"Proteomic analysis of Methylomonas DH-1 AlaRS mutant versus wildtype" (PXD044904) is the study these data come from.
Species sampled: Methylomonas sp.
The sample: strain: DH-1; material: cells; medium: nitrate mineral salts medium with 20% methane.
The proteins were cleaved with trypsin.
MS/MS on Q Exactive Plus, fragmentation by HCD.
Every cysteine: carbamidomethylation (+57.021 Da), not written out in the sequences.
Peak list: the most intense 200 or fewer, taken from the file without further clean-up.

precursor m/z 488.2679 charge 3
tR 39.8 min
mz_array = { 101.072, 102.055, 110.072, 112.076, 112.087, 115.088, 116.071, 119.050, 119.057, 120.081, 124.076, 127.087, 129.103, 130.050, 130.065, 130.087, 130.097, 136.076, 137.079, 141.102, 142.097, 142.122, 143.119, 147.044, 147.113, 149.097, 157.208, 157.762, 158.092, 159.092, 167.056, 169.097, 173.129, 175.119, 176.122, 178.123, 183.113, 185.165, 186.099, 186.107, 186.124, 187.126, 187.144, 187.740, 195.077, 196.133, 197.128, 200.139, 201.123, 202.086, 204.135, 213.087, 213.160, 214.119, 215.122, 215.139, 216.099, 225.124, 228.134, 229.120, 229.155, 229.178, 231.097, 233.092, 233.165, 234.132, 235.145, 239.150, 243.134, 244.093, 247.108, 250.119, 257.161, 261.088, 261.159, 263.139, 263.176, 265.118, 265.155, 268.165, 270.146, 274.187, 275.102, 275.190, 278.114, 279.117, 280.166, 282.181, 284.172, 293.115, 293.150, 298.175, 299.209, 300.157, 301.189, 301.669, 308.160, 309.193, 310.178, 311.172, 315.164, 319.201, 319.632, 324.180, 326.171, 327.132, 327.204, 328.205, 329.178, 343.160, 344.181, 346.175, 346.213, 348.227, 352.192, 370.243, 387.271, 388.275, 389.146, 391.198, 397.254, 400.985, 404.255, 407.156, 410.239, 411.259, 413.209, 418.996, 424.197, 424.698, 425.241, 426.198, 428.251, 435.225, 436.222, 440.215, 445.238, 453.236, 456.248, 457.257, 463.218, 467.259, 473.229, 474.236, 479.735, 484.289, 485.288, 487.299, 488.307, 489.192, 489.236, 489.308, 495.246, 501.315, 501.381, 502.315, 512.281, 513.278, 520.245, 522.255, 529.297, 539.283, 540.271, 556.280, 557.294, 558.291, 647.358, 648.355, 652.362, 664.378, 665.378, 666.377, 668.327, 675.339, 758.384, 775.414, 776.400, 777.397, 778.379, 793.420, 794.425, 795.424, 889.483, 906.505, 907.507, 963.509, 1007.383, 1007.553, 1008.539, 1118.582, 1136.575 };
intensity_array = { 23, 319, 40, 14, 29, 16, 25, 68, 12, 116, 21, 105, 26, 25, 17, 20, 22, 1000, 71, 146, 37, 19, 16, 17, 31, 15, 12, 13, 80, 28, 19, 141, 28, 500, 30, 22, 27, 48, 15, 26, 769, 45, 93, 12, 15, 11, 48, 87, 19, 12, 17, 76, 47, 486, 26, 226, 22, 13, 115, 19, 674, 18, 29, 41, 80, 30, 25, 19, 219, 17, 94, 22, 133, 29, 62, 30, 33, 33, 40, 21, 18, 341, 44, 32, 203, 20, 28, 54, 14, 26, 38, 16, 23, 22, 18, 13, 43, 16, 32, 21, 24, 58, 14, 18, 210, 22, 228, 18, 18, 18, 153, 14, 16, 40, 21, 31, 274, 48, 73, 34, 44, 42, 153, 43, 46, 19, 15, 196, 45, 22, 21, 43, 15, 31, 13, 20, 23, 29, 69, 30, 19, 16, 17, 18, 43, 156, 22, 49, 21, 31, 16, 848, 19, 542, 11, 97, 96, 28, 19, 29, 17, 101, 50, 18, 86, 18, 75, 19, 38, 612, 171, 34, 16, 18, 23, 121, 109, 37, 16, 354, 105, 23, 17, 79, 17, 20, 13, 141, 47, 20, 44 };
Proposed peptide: NVIETLEYNIVR (very high, 99%)
Chemical formula: C65H107N17O21; Calculated mass: 1461.7827 Da; Precursor mass error: -0.6 ppm; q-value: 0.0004; Residues whose order the peaks leave open: N1-V2
Fragment matches: 136.08 (Imm-Y), 186.12 (a2), 664.38 (y5), 501.32 (y4), 175.12 (y1), 214.12 (b2), 793.42 (y6), 274.19 (y2), 102.06 (Imm-E), 387.27 (y3), 327.20 (b3), 215.14 (internal TL), 243.13 (internal IE), 326.17 (internal IET-H2O), 278.11 (internal YN), 665.38 (y5 M+1), 484.29 (y4-NH3), 344.18 (internal IET), 1007.55 (y8), 257.16 (y2-NH3), 775.41 (y6-H2O), 228.13 (internal NI), 776.40 (y6-NH3), 794.43 (y6 M+1), 539.28 (b5-H2O), 502.32 (y4 M+1), 187.14 (internal TL-CO), 200.14 (internal NI-CO), 557.29 (b5), 158.09 (y1-NH3), 906.51 (y7), 213.09 (internal ET-H2O), 389.15 (internal EYN-H2O), 137.08 (Imm-Y M+1), 456.25 (b4), 540.27 (b5-NH3), 197.13 (internal TL-H2O), 388.28 (y3 M+1), 185.17 (internal VI-CO), 213.16 (internal VI), 187.13 (a2 M+1), 275.10 (internal EY-H2O), 407.16 (internal EYN), 652.36 (b6-H2O), 777.40 (y6-NH3 M+1), 666.38 (y5 M+2), 391.20 (internal YNI), 265.12 (internal EY-CO), 310.18 (b3-NH3), 275.19 (y2 M+1), 370.24 (y3-NH3), 176.12 (y1 M+1), 231.10 (internal ET), 112.09 (Imm-R-NH3), 293.12 (internal EY), 215.12 (b2 M+1), 299.21 (a3), 795.42 (y6 M+2), 250.12 (internal YN-CO), 485.29 (y4-NH3 M+1), 1118.58 (y9-H2O), 279.12 (internal YN M+1), 324.18 (y5-NH3++), 328.21 (b3 M+1), 529.30 (a5), 907.51 (y7 M+1), 889.48 (y7-NH3), 309.19 (b3-H2O), 428.25 (a4), 225.12 (internal IE-H2O)